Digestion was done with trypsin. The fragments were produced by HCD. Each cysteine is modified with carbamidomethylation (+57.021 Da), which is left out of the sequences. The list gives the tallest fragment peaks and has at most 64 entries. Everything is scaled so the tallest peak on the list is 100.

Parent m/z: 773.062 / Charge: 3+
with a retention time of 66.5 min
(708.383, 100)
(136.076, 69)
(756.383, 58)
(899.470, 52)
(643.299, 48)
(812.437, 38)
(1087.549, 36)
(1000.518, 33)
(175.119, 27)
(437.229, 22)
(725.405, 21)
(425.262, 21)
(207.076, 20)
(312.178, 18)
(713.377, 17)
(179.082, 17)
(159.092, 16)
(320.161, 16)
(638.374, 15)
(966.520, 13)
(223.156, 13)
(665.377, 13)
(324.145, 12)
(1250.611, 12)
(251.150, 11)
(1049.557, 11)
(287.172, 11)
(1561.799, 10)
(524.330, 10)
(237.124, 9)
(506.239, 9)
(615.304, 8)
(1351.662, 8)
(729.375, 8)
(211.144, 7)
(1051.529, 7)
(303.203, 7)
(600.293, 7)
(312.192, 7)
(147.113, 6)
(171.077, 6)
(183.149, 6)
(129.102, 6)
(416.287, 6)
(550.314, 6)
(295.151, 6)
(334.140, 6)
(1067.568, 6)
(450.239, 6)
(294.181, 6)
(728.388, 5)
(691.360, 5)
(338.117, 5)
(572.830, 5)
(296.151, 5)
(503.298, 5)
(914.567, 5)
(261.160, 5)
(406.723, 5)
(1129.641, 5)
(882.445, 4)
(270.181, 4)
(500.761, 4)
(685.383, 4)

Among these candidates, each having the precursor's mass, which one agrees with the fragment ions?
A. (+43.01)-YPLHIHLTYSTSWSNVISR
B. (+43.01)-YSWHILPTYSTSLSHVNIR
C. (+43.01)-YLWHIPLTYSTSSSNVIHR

Choice C ((+43.01)-YLWHIPLTYSTSSSNVIHR). Ion types: b and y; matched: 4 for A, 4 for B and 23 for C.

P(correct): 0.99
Annotated peaks:
708.383: y6-NH3
136.076: imm Y
756.383: b5
899.470: y8
643.299: b4
812.437: y7
1087.549: y10
1000.518: y9
175.119: y1
437.229: LWH internal
725.405: y6
425.262: y3
207.076: b1
312.178: y2
179.082: a1
159.092: imm W
320.161: b2
638.374: y5
966.520: b7
223.156: HI-CO internal
324.145: WH internal
1250.611: y11
251.150: HI internal
1049.557: b8-H2O
1561.799: y14
524.330: y4
506.239: b3
615.304: a4
1351.662: y12
211.144: IP internal
312.192: PLT internal
183.149: IP-CO internal
550.314: LWHI internal
295.151: y2-NH3
1067.568: b8
450.239: y8++
294.181: PLT-H2O internal
728.388: a5
296.151: WH-CO internal
406.723: y7++
882.445: y8-NH3
500.761: y9++